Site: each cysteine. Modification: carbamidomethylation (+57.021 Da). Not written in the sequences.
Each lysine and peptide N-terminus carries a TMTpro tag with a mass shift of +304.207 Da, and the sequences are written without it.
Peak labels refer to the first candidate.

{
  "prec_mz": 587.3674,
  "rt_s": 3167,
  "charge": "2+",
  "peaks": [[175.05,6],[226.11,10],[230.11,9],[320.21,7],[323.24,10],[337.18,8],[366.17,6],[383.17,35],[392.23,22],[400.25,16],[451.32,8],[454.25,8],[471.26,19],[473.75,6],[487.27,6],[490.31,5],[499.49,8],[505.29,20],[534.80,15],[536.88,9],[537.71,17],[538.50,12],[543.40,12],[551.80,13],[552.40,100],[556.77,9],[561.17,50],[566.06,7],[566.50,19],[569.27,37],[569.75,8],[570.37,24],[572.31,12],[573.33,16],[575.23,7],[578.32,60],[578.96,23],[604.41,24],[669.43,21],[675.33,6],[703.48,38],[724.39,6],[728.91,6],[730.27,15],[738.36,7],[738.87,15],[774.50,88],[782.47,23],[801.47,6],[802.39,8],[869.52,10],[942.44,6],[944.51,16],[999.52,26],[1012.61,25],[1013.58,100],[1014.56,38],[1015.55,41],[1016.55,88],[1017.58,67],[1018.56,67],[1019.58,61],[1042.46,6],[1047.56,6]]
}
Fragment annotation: 175.05: y1, 400.25: y3, 471.26: y4, 570.37: y5, 669.43: y6, 782.47: y7, 392.23: b1, 505.29: b2, 604.41: b3, 703.48: b4, 774.50: b5, 999.52: b7, 383.17: y3-NH3, 454.25: y4-NH3, 487.27: b2-H2O, 578.32: prec-H2O++
Top candidate: SIVVAPQR
Match confidence: 0.99
Formula: C46[13C]7H93N13[15N]2O14 | Monoisotopic mass: 1172.7202 Da | Error: +0.0 ppm | Explained intensity: 29% | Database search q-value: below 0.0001 | Source protein: Putative membrane protein (KY5_4048, A0A291QC33) | Protein's organism: Streptomyces formicae | Precursor neutral mass: 1172.720 Da

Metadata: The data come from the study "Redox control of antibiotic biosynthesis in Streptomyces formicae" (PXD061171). Sample source (organism): Streptomyces formicae. Sample details: material: whole-cell biomass; medium: SFM agar; time: 5 days growth. Cleavage enzyme: trypsin. The peptide ions were fragmented by CID; the mass spectrometer was Orbitrap Eclipse. MS2 resolution: low (0.5 m/z tolerance).